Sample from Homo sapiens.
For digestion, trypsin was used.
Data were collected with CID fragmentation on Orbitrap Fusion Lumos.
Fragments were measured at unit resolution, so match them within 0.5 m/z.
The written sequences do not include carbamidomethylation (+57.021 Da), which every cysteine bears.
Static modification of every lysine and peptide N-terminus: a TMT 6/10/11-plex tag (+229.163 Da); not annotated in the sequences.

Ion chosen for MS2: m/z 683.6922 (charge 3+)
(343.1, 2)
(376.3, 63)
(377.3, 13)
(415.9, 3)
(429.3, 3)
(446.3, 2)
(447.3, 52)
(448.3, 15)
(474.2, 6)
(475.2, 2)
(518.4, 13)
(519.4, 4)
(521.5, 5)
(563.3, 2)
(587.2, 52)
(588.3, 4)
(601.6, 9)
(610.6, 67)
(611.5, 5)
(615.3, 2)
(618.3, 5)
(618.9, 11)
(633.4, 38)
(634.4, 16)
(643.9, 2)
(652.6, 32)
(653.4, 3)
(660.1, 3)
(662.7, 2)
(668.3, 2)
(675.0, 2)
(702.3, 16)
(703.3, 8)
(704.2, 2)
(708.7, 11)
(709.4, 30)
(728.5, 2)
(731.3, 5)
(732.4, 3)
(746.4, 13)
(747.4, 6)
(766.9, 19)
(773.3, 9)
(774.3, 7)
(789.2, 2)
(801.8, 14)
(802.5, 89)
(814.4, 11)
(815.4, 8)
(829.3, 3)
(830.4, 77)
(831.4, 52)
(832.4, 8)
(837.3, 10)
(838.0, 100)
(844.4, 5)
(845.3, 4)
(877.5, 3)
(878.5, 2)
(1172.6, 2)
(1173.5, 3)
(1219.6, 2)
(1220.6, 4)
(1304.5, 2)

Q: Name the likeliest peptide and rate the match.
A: AM(+15.99)DPAVPNMMIDAAK
Conf.: 99%
Other contenders: none found

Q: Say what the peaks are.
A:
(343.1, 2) unassigned
(376.3, 63) y1
(377.3, 13) y1 iso1
(415.9, 3) unassigned
(429.3, 3) y2-H2O
(446.3, 2) unassigned
(447.3, 52) y2
(448.3, 15) unassigned
(474.2, 6) unassigned
(475.2, 2) unassigned
(518.4, 13) y3
(519.4, 4) y3 iso1
(521.5, 5) b8(2+)
(563.3, 2) b3
(587.2, 52) b9(2+)
(588.3, 4) unassigned
(601.6, 9) unassigned
(610.6, 67) y9(2+)
(611.5, 5) unassigned
(615.3, 2) y4-H2O
(618.3, 5) unassigned
(618.9, 11) unassigned
(633.4, 38) y4
(634.4, 16) y4 iso1
(643.9, 2) unassigned
(652.6, 32) b10(2+)
(653.4, 3) unassigned
(660.1, 3) unassigned
(662.7, 2) unassigned
(668.3, 2) unassigned
(675.0, 2) unassigned
(702.3, 16) unassigned
(703.3, 8) unassigned
(704.2, 2) unassigned
(708.7, 11) b11(2+)
(709.4, 30) unassigned
(728.5, 2) y5-H2O
(731.3, 5) b5
(732.4, 3) b5 iso1
(746.4, 13) y5
(747.4, 6) y5 iso1
(766.9, 19) unassigned
(773.3, 9) unassigned
(774.3, 7) unassigned
(789.2, 2) unassigned
(801.8, 14) y13(2+) or b13(2+)
(802.5, 89) unassigned
(814.4, 11) unassigned
(815.4, 8) unassigned
(829.3, 3) unassigned
(830.4, 77) b6
(831.4, 52) b6 iso1
(832.4, 8) unassigned
(837.3, 10) b14(2+)
(838.0, 100) unassigned
(844.4, 5) unassigned
(845.3, 4) unassigned
(877.5, 3) y6
(878.5, 2) y6 iso1
(1172.6, 2) b9
(1173.5, 3) unassigned
(1219.6, 2) y9
(1220.6, 4) unassigned
(1304.5, 2) unassigned